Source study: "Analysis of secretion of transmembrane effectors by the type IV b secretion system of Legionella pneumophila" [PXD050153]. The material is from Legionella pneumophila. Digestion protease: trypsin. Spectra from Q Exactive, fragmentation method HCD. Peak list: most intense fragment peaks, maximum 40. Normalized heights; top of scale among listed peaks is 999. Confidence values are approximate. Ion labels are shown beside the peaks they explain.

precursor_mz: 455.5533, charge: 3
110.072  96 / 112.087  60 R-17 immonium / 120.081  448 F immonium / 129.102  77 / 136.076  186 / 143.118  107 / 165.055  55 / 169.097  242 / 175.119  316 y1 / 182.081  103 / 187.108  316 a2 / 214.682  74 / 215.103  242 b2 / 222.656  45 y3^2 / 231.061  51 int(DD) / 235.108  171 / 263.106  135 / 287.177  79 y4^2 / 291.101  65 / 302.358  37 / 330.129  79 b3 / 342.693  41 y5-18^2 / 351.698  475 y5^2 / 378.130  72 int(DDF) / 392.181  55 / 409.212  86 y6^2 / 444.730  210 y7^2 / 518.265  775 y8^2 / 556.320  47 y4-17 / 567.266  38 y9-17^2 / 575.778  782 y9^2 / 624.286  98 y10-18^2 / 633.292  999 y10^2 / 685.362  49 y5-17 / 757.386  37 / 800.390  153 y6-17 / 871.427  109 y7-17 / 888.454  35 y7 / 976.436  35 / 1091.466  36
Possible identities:
* VDDFADEELRR: 99%
Modified residues: none
Molecular formula: C57H89N17O22
Backbone bonds with an ion: 9 of 10